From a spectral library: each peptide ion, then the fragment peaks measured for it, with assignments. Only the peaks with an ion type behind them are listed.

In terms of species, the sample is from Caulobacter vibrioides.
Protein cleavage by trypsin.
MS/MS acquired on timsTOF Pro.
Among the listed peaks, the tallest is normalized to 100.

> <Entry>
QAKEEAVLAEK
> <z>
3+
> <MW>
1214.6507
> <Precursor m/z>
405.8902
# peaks
258.149 | 15.89 = y2-H2O
276.156 | 19.96 = y2
347.192 | 31.25 = y3
439.235 | 10.72 = b4-H2O
440.214 | 13.31 = b4-NH3
460.274 | 100.00 = y4
508.783 | 45.09 = y9(2+)
559.342 | 34.38 = y5
569.264 | 11.09 = b5-NH3
586.272 | 13.31 = b5
630.383 | 12.57 = y6
639.318 | 17.37 = b6-H2O
640.291 | 25.32 = b6-NH3
738.369 | 19.96 = b7-H2O
759.429 | 23.29 = y7
$$$$
Certainty: firm

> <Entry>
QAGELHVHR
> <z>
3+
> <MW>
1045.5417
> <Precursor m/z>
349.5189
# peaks
368.159 | 18.91 = b4-H2O
411.248 | 38.74 = y3
415.222 | 8.54 = y7-H2O(2+)
424.236 | 8.36 = y7(2+)
481.243 | 16.73 = b5-H2O
530.288 | 33.99 = y4-H2O
548.301 | 100.00 = y4
618.294 | 30.17 = b6-H2O
661.386 | 21.99 = y5
847.446 | 20.18 = y7
$$$$
Certainty: firm

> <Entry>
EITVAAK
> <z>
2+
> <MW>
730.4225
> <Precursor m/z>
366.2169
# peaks
218.146 | 8.39 = y2
289.188 | 80.81 = y3
326.167 | 18.83 = b3-H2O
388.252 | 100.00 = y4
425.241 | 17.12 = b4-H2O
471.284 | 7.70 = y5-H2O
489.307 | 83.75 = y5
514.279 | 6.85 = b5
602.391 | 26.20 = y6
$$$$
Certainty: firm

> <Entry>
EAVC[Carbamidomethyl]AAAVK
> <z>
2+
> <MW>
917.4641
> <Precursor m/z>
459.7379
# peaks
317.222 | 4.35 = y3
388.257 | 14.14 = y4
513.205 | 7.12 = b5-H2O
531.215 | 4.35 = b5
619.324 | 100.00 = y6
655.287 | 5.04 = b7-H2O
718.400 | 23.32 = y7
789.416 | 3.85 = y8
$$$$
Certainty: firm